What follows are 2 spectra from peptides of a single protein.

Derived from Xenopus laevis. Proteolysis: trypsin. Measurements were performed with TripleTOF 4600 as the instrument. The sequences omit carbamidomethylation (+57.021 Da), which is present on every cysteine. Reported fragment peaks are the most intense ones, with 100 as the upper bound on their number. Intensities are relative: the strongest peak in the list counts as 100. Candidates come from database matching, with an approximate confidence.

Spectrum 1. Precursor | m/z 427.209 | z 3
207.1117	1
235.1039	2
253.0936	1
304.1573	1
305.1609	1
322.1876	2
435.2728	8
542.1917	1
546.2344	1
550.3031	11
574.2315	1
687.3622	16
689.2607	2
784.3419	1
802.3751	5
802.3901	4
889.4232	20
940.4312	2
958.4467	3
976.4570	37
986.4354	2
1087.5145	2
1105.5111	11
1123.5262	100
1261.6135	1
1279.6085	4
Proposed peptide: GVFSSDHDIFR, very strong, 99%
Assigned peaks: y9 (1123.5262), y8 (976.4570), y7 (889.4232), y5 (687.3622), b10 (1105.5111), y4 (550.3031), y3 (435.2728), prec (1279.6085), y6 (802.3901), y8-H2O (958.4467), y2 (322.1876), b9-H2O (940.4312), y2-NH3 (305.1609), DH internal (253.0936)

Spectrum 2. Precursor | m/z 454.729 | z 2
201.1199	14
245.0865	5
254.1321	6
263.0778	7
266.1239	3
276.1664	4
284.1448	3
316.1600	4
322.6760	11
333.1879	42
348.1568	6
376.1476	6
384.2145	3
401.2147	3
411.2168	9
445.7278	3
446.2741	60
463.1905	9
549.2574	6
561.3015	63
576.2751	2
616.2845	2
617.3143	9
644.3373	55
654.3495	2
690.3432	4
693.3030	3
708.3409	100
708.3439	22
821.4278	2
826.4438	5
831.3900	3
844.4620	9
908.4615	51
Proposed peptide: SLM[+15.9949]DIGTR, very strong, 99%
Assigned peaks: y6 (708.3409), y5 (561.3015), y4 (446.2741), y6-CH4SO (644.3373), y3 (333.1879), b2 (201.1199), y7 2+ (411.2168), b4 (463.1905), b3 (348.1568), y2 (276.1664), y3-NH3 (316.1600), prec-H2O 2+ (445.7278), b5 (576.2751), y7 (821.4278)

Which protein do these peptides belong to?
Long-chain specific acyl-CoA dehydrogenase, mitochondrial (acadl.L, Q6DDM7).

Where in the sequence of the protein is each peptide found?
SLMDIGTR (57-64), GVFSSDHDIFR (65-75).

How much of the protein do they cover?
Sequence coverage is 4% (19 of 444 residues).